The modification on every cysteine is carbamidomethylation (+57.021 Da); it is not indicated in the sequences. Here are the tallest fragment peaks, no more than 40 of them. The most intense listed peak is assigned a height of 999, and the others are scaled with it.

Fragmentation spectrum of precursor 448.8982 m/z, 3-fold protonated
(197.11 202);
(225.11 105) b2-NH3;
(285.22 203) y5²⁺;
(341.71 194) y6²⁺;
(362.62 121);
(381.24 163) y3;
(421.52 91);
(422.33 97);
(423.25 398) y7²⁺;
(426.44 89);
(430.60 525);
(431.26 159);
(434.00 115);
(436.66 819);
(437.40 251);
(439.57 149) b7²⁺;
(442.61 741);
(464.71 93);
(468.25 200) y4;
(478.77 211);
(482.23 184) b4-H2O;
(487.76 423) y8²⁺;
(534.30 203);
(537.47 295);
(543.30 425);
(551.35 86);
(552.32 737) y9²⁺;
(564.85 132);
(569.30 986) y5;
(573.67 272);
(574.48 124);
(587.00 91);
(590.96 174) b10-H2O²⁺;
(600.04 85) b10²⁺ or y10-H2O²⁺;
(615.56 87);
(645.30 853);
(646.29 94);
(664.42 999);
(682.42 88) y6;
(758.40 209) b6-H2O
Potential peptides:
1. QLEEYITSPHK, probability 0.99
Mods: none; Calculated mass: 1343.6721 Da; Precursor mass error: +0.5 ppm; Explained intensity: 37%; Cleavages seen: 7 of 10; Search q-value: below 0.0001; Protein: Uncharacterized protein (NWMN_0626, A0A0H3KBD2); Organism: Staphylococcus aureus; Measured neutral mass: 1343.673 Da; Order not shown by the fragments: Q1-L2, P9-K11

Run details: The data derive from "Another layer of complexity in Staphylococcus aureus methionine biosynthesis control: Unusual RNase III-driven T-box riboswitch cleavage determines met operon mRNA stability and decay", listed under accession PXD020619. The sample comes from Staphylococcus aureus subsp. aureus str. Newman. Experimental condition: strain: Newman; material: cells; medium: chemically defined medium without methionine; treatment: methionine addition after methionine deprivation; dose: 10 mM methionine; time: 240 min after methionine addition; method: Orbitrap Elite, label-free. Digestion enzyme: trypsin. Fragmentation: CID. Fragment masses are of low resolution, good to about 0.5 m/z.